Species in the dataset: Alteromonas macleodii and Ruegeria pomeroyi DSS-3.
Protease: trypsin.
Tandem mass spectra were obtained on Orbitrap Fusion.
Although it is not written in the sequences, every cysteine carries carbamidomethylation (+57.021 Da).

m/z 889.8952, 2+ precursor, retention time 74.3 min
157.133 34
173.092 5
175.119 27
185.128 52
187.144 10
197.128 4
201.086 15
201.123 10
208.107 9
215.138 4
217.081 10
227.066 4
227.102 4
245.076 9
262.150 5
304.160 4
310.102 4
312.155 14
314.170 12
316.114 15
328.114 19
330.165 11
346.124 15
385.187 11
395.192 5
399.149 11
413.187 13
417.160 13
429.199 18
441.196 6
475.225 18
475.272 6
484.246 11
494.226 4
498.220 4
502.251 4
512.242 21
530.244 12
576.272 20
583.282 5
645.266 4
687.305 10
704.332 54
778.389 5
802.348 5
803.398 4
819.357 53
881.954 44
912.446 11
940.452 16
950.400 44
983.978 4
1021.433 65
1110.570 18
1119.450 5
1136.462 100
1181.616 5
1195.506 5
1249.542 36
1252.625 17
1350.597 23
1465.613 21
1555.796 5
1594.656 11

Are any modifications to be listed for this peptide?
No, nothing to report.

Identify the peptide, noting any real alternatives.
LAEDTLDAMDQTGNER, probability 99%

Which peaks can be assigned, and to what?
{"a2": 157.133, "internal AE-CO": 173.092, "y1": 175.119, "b2": 185.128, "internal TL-CO": 187.144, "internal TL-H2O": 197.128, "internal AE": 201.086, "internal TL": 215.138, "internal DT": 217.081, "internal ED-H2O": 227.066, "internal ED": 245.076, "y2": 304.160, "internal DTL-H2O": 312.155, "b3": 314.170, "internal AED": 316.114, "internal EDT-H2O": 328.114, "internal DTL": 330.165, "internal EDT": 346.124, "internal AEDT": 417.160, "b4": 429.199, "y4": 475.225, "a5": 502.251, "b5": 530.244, "y5": 576.272, "y6-NH3": 687.305, "y6": 704.332, "y7": 819.357, "y8": 950.400, "y9": 1021.433, "y10": 1136.462, "y11": 1249.542, "y12": 1350.597, "y13": 1465.613, "y14": 1594.656}

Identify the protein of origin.
Uncharacterized protein (SPO2027, Q5LRU7, Ruegeria pomeroyi), residues 12 to 27.

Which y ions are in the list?
y1, y2, y4, y5, y6, y7, y8, y9, y10, y11, y12, y13 and y14.

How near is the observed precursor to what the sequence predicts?
That is an error of -1.7 ppm, since the calculated m/z is 889.8967.

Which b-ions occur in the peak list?
b2, b3, b4 and b5.